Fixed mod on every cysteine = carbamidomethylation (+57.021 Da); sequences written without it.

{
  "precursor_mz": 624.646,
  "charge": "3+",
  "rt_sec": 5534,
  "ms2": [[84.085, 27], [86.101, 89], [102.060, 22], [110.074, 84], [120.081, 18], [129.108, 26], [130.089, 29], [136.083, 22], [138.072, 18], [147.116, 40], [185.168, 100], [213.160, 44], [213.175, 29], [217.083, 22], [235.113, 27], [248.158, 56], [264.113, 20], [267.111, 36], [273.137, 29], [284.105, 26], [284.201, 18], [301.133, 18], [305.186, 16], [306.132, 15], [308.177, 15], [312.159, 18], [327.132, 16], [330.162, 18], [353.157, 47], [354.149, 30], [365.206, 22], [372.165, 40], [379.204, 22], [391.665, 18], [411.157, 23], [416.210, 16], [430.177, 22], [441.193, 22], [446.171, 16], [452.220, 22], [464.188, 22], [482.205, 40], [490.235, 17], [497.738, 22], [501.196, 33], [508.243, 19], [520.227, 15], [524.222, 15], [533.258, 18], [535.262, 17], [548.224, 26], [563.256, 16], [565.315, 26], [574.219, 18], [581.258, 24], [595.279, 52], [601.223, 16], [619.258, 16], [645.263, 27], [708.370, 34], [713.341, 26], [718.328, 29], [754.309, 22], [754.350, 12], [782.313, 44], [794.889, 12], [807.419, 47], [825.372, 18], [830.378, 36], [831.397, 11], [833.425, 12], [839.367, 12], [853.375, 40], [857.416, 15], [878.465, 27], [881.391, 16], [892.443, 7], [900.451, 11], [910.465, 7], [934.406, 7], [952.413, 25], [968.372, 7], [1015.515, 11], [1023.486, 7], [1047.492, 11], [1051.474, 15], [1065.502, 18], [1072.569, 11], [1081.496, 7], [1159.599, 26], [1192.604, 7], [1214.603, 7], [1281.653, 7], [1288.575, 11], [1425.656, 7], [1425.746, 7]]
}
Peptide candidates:
- IVAYHESGHAVISEMTK (very strong, 99%)
Modified residues: none; Chemical formula: C82H130N22O26S; Matched intensity: 32%; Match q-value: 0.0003; Protein: ATP-dependent zinc metalloprotease FtsH (ftsH, P71408); Protein's organism: Helicobacter pylori; Observed mass: 1870.916 Da; Stretches of unproven order: I1-V2, H5-E6, S7-G8, T16-K17
Peak assignments:
ion	m/z
a2	185.17
y2	248.16
y5	595.28
int(SGHA)	353.16
y7	807.42
b2	213.16
int(AYH)	372.17
y15++	830.38
y6	708.37
y8	878.47
y13++	713.34
y11	1159.60
y3	379.20
b9++	497.74
y4	508.24
b3	284.20
b10++	533.26
b10	1065.50
y4-H2O	490.24
b8	857.42
y14++	794.89
b10-H2O	1047.49
y9	1015.52
y13	1425.66

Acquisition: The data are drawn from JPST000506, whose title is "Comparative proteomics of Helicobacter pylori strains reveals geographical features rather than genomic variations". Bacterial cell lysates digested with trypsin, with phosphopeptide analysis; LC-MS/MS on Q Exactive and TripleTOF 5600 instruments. The sample was digested using trypsin.